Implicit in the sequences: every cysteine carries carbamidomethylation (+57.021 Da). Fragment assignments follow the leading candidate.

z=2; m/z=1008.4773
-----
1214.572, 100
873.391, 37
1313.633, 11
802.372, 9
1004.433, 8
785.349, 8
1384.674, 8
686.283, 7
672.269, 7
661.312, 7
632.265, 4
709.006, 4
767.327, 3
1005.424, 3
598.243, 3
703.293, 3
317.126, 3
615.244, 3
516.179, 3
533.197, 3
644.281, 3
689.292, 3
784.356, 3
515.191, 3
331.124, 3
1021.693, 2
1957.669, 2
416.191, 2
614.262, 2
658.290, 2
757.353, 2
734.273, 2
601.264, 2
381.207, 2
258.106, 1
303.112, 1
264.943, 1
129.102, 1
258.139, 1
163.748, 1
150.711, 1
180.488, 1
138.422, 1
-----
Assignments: 129.10 = y1-H2O, 258.11 = QE internal, 317.13 = NMA internal, 331.12 = SEN internal, 416.19 = NMAV internal, 598.24 = PDQQE internal, 614.26 = b6-H2O, 615.24 = b6-NH3, 632.27 = b6, 644.28 = y5-NH3, 661.31 = y5, 686.28 = b7-NH3, 784.36 = b8-H2O, 785.35 = b8-NH3, 802.37 = b8, 873.39 = y7, 1004.43 = y8, 1214.57 = y10, 1313.63 = y11, 1384.67 = y12
Putative peptide: GISENMAVPLMPDQQEEK
Probability: 0.90
Calculated mass: 2014.9340 Da; Protein's organism: Homo sapiens; Residues the ladder does not order: G1-M6, P9-L10, P12-D13, Q14-K18

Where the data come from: Origin (species): Homo sapiens. Fragmentation mode: HCD.